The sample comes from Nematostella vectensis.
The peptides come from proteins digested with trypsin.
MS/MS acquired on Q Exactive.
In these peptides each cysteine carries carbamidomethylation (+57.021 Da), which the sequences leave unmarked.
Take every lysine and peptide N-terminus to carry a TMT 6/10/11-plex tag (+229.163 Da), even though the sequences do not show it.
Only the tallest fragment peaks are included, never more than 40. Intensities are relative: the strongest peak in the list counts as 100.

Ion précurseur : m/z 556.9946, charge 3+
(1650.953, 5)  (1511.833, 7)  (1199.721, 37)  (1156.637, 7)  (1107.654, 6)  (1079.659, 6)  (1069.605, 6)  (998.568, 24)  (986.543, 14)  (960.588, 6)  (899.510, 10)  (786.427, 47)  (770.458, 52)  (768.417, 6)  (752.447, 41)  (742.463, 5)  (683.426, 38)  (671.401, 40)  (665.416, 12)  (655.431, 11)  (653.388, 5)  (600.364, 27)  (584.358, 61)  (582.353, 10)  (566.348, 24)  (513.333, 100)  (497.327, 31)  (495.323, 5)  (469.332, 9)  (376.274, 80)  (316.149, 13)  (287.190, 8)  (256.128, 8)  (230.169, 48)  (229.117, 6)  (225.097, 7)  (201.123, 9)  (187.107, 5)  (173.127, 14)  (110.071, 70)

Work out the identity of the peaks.
376.274 y1 | 513.333 y2 | 600.364 y3 | 671.401 y4 | 786.427 y5 | 899.510 y6 | 986.543 y7 | 287.190 b1 | 497.327 b3 | 584.358 b4 | 683.426 b5 | 770.458 b6 | 998.568 b8 | 1069.605 b9 | 1156.637 b10 | 495.323 y2-H2O | 582.353 y3-H2O | 653.388 y4-H2O | 768.417 y5-H2O | 566.348 b4-H2O | 665.416 b5-H2O | 752.447 b6-H2O | 469.332 a3 | 655.431 a5 | 742.463 a6 | 173.127 internal IS-CO | 187.107 internal SV | 201.123 internal IS | 225.097 internal SH | 229.117 internal ID | 316.149 internal SID | 110.071 H immonium | 230.169 intact tag

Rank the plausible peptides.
{"GPISVSIDASHK": 0.99}

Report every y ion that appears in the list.
y1, y2, y3, y4, y5, y6 and y7.

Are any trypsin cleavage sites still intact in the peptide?
No site was missed.

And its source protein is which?
Counting factor associated protein D (NEMVEDRAFT_v1g185623, A7S4P4), residues 460 to 471.

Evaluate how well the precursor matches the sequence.
Since the calculated m/z is 556.9943, the error works out to +0.5 ppm.